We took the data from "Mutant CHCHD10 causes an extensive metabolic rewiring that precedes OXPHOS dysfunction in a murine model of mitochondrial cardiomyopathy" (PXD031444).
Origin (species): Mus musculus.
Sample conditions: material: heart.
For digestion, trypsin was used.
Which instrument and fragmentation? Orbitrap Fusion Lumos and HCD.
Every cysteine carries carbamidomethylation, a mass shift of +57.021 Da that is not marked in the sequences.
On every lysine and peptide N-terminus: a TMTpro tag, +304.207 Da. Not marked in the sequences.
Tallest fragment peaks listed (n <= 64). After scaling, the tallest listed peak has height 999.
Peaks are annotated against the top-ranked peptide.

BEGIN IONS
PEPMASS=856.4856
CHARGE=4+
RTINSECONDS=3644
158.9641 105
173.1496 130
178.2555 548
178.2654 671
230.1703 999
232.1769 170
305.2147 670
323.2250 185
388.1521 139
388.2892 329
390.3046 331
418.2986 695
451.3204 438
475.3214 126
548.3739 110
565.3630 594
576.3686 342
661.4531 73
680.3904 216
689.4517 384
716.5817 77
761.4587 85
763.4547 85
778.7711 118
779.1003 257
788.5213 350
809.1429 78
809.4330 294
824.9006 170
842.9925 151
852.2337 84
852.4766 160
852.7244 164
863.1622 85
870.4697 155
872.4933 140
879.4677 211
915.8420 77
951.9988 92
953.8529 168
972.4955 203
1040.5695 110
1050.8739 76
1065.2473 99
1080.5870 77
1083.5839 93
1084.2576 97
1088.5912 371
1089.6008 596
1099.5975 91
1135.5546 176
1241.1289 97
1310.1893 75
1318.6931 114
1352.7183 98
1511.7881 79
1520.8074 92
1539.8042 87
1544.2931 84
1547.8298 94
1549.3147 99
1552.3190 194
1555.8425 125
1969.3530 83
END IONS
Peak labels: y1 +K 451.3204, y2 +N 565.3630, y3 +D 680.3904, y4 +E 809.4330, y5 +Y 972.4955, y6 +Y 1135.5546, y11^3+ 778.7711, b1 +I 418.2986, b2 +G 475.3214, b3 +T 576.3686, b4 +L 689.4517, b5 +V 788.5213, b9^2+ 761.4587, b10^2+ +Y 842.9925, b13^3+ +GNK 763.4547, a1 390.3046, a3 548.3739, a4 661.4531, whole tag 305.2147, y11^3+ iso1 779.1003
Match: IGTLVGEDKYGNKYYEDNK
Match confidence: 90%
Modified residues: only the fixed ones; Monoisotopic mass: 3421.8876 Da; Explained intensity: 42%; Organism: Mus musculus; Precursor neutral mass: 3421.913 Da; Stretches of unproven order: G6-D8, G11-K13